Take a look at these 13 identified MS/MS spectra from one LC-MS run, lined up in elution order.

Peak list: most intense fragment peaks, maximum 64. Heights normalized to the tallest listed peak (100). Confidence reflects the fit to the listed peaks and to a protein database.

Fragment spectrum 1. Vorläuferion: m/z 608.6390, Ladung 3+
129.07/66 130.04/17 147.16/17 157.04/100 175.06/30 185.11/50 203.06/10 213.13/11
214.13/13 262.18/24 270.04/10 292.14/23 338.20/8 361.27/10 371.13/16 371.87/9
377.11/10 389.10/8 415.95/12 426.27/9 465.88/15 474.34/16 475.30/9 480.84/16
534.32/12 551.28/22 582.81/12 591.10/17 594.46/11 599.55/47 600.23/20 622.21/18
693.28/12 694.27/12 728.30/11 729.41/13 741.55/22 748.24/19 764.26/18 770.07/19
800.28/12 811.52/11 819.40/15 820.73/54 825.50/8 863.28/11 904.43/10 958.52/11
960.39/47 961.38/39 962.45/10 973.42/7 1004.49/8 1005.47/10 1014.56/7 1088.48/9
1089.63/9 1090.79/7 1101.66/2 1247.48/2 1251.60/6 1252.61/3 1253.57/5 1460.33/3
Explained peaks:
* 147.16 = y1
* 262.18 = y2
* 377.11 = y3
* 551.28 = y5
* 622.21 = y6
* 693.28 = y7
* 764.26 = y8
* 863.28 = y9
* 960.39 = y10
* 480.84 = y10++
* 1088.48 = y11
* 1251.60 = y12
* 741.55 = y14++
* 770.07 = y15++
* 820.73 = y16++
* 185.11 = b2
* 129.07 = y1-H2O
* 811.52 = y16-H2O++
* 426.27 = b5-H2O
* 157.04 = a2
* 1252.61 = y12 isotope
Peptide call: ALTGTEYKPVAAASSDDK (near certain)

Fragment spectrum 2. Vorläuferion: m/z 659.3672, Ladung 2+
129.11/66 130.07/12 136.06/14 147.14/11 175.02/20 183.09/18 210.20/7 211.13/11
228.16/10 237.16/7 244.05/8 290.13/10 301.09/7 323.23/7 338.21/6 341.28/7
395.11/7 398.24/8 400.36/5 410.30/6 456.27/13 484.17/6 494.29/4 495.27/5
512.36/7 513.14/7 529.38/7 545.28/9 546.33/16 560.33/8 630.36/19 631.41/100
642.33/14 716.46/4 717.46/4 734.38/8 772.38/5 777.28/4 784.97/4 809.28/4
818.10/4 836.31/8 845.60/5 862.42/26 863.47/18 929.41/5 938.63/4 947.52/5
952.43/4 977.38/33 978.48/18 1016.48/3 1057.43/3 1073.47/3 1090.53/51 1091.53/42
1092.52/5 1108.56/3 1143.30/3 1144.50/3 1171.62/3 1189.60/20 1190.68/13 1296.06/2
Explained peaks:
* 175.02 = y1
* 734.38 = y6
* 862.42 = y7
* 977.38 = y8
* 1090.53 = y9
* 1189.60 = y10
* 228.16 = b2
* 341.28 = b3
* 456.27 = b4
* 1073.47 = y9-NH3
* 1171.62 = y10-H2O
* 210.20 = b2-H2O
* 211.13 = b2-NH3
* 323.23 = b3-H2O
* 863.47 = y7 isotope
* 1091.53 = y9 isotope
* 1190.68 = y10 isotope
Peptide call: KVIDQQNGLFR (near certain)

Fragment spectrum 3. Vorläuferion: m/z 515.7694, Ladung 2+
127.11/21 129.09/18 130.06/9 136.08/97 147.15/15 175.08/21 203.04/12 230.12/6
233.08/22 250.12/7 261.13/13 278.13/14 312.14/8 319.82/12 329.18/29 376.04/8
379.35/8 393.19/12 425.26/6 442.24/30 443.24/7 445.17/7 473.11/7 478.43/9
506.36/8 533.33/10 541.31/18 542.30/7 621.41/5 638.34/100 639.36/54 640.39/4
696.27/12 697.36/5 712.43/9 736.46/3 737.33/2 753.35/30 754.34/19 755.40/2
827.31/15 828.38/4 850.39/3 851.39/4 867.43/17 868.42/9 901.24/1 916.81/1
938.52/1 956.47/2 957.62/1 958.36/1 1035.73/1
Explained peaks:
* 175.08 = y1
* 329.18 = y3
* 442.24 = y4
* 541.31 = y5
* 638.34 = y6
* 319.82 = y6++
* 753.35 = y7
* 867.43 = y8
* 278.13 = b2
* 393.19 = b3
* 312.14 = y3-NH3
* 621.41 = y6-NH3
* 736.46 = y7-NH3
* 850.39 = y8-NH3
* 261.13 = b2-NH3
* 376.04 = b3-NH3
* 473.11 = b4-NH3
* 250.12 = a2
* 443.24 = y4 isotope
* 542.30 = y5 isotope
* 639.36 = y6 isotope
* 754.34 = y7 isotope
* 868.42 = y8 isotope
Peptide call: YNDPVLGPR (near certain)

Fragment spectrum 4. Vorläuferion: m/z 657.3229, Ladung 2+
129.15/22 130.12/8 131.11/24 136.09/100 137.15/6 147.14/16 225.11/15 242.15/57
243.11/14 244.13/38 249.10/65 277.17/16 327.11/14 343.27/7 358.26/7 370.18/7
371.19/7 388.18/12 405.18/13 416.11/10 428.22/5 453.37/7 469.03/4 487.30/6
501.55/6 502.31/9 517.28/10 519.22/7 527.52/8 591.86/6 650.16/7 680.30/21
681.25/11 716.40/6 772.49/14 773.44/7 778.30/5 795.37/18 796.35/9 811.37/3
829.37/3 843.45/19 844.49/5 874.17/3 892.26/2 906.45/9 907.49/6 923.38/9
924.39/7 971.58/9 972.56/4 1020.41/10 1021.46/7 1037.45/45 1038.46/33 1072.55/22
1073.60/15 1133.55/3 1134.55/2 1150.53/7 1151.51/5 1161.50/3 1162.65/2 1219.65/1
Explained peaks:
* 147.14 = y1
* 388.18 = y3
* 517.28 = y4
* 680.30 = y5
* 795.37 = y6
* 923.38 = y7
* 1037.45 = y8
* 277.17 = b2
* 519.22 = b4
* 129.15 = y1-H2O
* 242.15 = y2-H2O
* 370.18 = y3-H2O
* 778.30 = y6-NH3
* 906.45 = y7-NH3
* 1020.41 = y8-NH3
* 1133.55 = y9-NH3
* 502.31 = b4-NH3
* 249.10 = a2
* 681.25 = y5 isotope
* 796.35 = y6 isotope
* 907.49 = y7-NH3 isotope
* 1021.46 = y8-NH3 isotope
* 1038.46 = y8 isotope
* 1134.55 = y9-NH3 isotope
Peptide call: YLNQDYEQLK (near certain)

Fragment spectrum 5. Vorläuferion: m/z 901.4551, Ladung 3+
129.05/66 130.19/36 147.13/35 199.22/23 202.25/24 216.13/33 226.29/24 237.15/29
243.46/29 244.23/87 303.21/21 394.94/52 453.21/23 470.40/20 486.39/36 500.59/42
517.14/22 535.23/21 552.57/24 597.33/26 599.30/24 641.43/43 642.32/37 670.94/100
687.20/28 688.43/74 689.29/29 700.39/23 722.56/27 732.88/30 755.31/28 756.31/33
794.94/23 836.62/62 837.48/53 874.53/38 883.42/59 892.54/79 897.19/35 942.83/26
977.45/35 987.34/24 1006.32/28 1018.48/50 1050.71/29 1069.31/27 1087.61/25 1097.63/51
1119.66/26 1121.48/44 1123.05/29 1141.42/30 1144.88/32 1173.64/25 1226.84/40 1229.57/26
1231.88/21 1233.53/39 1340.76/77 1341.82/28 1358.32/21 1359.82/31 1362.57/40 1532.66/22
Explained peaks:
* 147.13 = y1
* 244.23 = y2
* 486.39 = y4
* 1340.76 = y12
* 670.94 = y12++
* 942.83 = y17++
* 453.21 = b8++
* 1018.48 = b9
* 1233.53 = b11
* 1362.57 = b12
* 1173.64 = b21++
* 129.05 = y1-H2O
* 597.33 = y5-NH3
* 599.30 = b5-NH3
* 700.39 = b6-NH3
* 1087.61 = y20++ or b10-H2O
* 1144.88 = y21++ or y10
* 1341.82 = y12 isotope
Peptide call: QERDSTTSISQEPVDLSSKQELPK (near certain)

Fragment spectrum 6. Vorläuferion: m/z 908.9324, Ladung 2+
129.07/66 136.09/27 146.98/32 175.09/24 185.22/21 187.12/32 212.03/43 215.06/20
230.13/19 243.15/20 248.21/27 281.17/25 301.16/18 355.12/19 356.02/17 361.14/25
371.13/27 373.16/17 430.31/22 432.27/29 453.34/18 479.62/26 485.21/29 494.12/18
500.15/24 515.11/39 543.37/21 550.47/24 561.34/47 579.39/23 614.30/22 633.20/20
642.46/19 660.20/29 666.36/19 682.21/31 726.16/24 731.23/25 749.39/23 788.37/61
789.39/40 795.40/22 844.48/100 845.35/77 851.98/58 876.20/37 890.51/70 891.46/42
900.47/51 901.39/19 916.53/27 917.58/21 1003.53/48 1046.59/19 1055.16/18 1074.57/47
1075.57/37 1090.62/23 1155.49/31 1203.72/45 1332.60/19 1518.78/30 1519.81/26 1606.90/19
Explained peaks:
* 146.98 = y1
* 248.21 = y2
* 361.14 = y3
* 432.27 = y4
* 561.34 = y5
* 660.20 = y6
* 788.37 = y8
* 916.53 = y9
* 1003.53 = y10
* 1074.57 = y11
* 1203.72 = y12
* 1332.60 = y13
* 1518.78 = y15
* 851.98 = y17++
* 212.03 = b2
* 485.21 = b5
* 614.30 = b6
* 129.07 = y1-H2O
* 230.13 = y2-H2O
* 543.37 = y5-H2O
* 642.46 = y6-H2O
* 281.17 = b3-H2O
* 726.16 = b7-NH3
* 731.23 = y7 or y14++
* 789.39 = y8 isotope
* 1075.57 = y11 isotope
* 1519.81 = y15 isotope
Peptide call: NPSGEEEASQGAVEALTK (near certain)

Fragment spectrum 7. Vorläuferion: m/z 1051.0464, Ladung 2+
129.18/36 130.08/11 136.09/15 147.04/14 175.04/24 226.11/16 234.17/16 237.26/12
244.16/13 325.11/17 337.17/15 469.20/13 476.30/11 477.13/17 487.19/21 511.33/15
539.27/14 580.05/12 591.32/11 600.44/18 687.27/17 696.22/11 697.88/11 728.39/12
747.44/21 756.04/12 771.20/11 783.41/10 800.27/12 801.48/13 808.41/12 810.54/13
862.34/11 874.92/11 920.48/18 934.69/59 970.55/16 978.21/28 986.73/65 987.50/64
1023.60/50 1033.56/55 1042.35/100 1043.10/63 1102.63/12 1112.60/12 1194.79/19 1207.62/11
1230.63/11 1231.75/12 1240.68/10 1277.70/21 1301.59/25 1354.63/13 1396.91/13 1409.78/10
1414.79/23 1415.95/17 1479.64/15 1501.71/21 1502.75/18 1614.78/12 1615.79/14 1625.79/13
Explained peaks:
* 147.04 = y1
* 234.17 = y2
* 476.30 = y4
* 591.32 = y5
* 747.44 = y6
* 1102.63 = y9
* 1230.63 = y10
* 1301.59 = y11
* 1414.79 = y12
* 1501.71 = y13
* 1614.78 = y14
* 986.73 = y17++
* 487.19 = b4
* 600.44 = b5
* 687.27 = b6
* 800.27 = b7
* 1354.63 = b12
* 756.04 = b13++
* 1625.79 = b14
* 934.69 = b16++
* 129.18 = y1-H2O
* 970.55 = y8-H2O
* 469.20 = b4-H2O
* 783.41 = b7-NH3
* 978.21 = b17++ or y17-H2O++
* 1042.35 = prec-H2O++
* 1415.95 = y12 isotope
* 1502.75 = y13 isotope
* 1615.79 = y14 isotope
Peptide call: KENDLSLAQNQLRDLESK (near certain)

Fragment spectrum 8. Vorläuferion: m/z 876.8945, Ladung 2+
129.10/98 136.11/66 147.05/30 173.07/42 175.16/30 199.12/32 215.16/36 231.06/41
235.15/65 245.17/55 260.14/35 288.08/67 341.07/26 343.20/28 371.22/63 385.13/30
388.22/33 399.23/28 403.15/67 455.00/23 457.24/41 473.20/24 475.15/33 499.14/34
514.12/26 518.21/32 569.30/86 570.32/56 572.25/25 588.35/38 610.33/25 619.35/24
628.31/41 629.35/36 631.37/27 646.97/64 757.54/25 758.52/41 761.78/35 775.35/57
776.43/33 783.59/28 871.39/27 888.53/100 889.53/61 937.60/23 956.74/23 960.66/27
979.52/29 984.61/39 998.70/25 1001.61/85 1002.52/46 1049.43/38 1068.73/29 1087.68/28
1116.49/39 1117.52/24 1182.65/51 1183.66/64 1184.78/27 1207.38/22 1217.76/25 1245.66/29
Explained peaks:
* 371.22 = b3
* 499.14 = b4
* 628.31 = b5
* 775.35 = b6
* 888.53 = b7
* 1001.61 = b8
* 1116.49 = b9
* 1245.66 = b10
* 610.33 = b5-H2O
* 871.39 = b7-NH3
* 343.20 = a3
* 776.43 = b6 isotope
* 889.53 = b7 isotope
* 1002.52 = b8 isotope
* 1117.52 = b9 isotope
Peptide call: KEIQEFLLDEDDGDS (near certain)

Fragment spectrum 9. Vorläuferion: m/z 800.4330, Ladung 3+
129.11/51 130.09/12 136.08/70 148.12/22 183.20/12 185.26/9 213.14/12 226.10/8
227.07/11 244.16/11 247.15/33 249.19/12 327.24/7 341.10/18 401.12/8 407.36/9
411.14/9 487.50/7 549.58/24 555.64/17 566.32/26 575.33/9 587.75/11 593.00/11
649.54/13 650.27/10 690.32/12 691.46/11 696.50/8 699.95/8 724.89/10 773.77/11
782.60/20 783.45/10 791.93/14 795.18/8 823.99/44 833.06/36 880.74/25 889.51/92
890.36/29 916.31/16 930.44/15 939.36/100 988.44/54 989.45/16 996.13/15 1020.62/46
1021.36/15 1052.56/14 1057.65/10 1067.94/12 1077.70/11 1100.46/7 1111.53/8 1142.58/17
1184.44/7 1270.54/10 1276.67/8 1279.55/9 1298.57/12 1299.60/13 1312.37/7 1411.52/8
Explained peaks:
* 148.12 = y1
* 247.15 = y2
* 183.20 = b3++
* 650.27 = b6
* 411.14 = b8++
* 696.50 = b13++
* 782.60 = b15++
* 833.06 = b16++
* 889.51 = b17++
* 939.36 = b18++
* 1020.62 = b19++
* 823.99 = b16-H2O++
* 880.74 = b17-H2O++
* 136.08 = Y immonium
Peptide call: KVHVADNGLKTDIGDTLVYIVE (near certain)

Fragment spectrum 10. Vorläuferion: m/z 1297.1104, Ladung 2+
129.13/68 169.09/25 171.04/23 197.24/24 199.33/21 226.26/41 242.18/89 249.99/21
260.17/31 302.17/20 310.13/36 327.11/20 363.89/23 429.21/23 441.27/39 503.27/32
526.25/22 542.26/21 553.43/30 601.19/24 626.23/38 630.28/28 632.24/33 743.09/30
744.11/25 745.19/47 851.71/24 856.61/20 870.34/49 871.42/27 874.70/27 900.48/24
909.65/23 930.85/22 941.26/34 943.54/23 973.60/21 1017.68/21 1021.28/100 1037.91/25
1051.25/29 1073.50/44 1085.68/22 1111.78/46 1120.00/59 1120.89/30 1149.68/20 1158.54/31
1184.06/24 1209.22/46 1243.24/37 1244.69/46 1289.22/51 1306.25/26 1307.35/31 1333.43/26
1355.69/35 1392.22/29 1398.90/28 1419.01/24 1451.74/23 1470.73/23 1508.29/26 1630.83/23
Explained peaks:
* 310.13 = y2
* 441.27 = y3
* 626.23 = y5
* 870.34 = y15++
* 1021.28 = y18++
* 1120.00 = y20++
* 129.13 = b2
* 242.18 = b3
* 553.43 = b6
* 1111.78 = b11
Peptide call: AGLLPTPGFEQADPTEEDVNAMYK (very likely)

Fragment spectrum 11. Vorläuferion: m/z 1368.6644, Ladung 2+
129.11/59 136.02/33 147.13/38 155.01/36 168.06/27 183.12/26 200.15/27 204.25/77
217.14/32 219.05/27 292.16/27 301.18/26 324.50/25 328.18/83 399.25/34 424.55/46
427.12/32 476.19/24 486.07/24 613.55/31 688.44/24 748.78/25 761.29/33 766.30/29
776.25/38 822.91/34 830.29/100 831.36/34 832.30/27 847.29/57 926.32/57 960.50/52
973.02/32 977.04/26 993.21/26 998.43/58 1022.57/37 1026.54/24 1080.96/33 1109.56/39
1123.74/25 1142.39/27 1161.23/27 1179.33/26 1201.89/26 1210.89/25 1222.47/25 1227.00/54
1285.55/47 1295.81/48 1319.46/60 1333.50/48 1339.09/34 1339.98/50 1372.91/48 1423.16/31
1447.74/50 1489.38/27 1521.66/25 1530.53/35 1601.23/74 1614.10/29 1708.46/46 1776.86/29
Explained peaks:
* 147.13 = y1
* 830.29 = y6
* 1319.46 = y11
* 1447.74 = y12
* 1776.86 = y15
* 1333.50 = y22++
* 200.15 = b2
* 328.18 = b3
* 427.12 = b4
* 776.25 = b6
* 847.29 = b7
* 960.50 = b8
* 129.11 = y1-H2O
* 292.16 = y2-H2O
* 183.12 = b2-NH3
* 136.02 = Y immonium
* 831.36 = y6 isotope
Peptide call: AQQVWYAIIESQTETGTPYM(ox)LYK (near certain)

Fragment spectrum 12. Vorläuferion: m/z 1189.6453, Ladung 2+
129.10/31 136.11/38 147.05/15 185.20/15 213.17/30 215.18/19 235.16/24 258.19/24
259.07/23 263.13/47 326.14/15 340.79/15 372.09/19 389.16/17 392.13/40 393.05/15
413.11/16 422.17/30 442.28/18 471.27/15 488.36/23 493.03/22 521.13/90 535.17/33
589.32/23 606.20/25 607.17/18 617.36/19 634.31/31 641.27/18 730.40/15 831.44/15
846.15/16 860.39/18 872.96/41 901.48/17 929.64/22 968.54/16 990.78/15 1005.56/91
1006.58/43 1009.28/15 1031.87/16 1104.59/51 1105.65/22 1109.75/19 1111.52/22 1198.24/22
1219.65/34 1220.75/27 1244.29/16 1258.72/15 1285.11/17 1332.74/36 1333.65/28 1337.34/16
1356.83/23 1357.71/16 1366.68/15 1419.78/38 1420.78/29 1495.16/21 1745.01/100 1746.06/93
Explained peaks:
* 147.05 = y1
* 389.16 = y3
* 488.36 = y4
* 1005.56 = y9
* 1104.59 = y10
* 1219.65 = y11
* 1332.74 = y12
* 1419.78 = y13
* 1745.01 = y16
* 872.96 = y16++
* 929.64 = y17++
* 263.13 = b2
* 392.13 = b3
* 521.13 = b4
* 634.31 = b5
* 129.10 = y1-H2O
* 258.19 = y2-H2O
* 372.09 = y3-NH3
* 471.27 = y4-NH3
* 235.16 = a2
* 606.20 = a5
* 136.11 = Y immonium
* 393.05 = b3 isotope
* 1006.58 = y9 isotope
* 1105.65 = y10 isotope
* 1220.75 = y11 isotope
* 1333.65 = y12 isotope
* 1420.78 = y13 isotope
* 1746.06 = y16 isotope
Peptide call: VYEELPDLSLDVPLAHVVLEK (near certain)

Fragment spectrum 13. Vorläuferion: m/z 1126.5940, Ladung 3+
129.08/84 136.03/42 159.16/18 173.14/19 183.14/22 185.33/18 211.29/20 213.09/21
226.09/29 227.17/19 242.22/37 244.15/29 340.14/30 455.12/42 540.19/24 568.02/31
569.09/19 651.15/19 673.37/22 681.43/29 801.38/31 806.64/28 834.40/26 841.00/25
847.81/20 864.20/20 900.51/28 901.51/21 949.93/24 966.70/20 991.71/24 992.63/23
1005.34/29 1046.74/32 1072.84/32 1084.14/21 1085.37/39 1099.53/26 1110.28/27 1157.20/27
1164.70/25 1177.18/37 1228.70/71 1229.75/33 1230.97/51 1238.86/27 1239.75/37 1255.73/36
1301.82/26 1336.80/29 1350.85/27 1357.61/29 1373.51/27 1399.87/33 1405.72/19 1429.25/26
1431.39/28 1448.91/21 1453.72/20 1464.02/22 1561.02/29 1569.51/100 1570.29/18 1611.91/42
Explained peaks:
* 673.37 = y6
* 801.38 = y7
* 900.51 = y8
* 1099.53 = y10
* 1228.70 = y11
* 1611.91 = y15
* 806.64 = y15++
* 1085.37 = y19++
* 1464.02 = y26++
* 242.22 = b2
* 1239.75 = b22++
* 1453.72 = b26++
* 991.71 = b9-H2O or y18++
* 159.16 = W immonium
* 1229.75 = y11 isotope
Peptide call: IQPLEDIISTVWKENPNATEAQVQSLALNR (very likely)

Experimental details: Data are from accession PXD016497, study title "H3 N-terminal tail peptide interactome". The sample material stems from Xenopus laevis. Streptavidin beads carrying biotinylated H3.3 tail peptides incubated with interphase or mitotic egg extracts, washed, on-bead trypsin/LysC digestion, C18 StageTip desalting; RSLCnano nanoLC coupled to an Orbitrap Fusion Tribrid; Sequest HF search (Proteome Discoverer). Experimental condition: material: egg extract; extract: biotinylated H3.3 N-terminal tail peptide pull-down, streptavidin beads. Enzyme: trypsin. Ion dissociation was performed by HCD. MS2 resolution: low (0.5 m/z tolerance).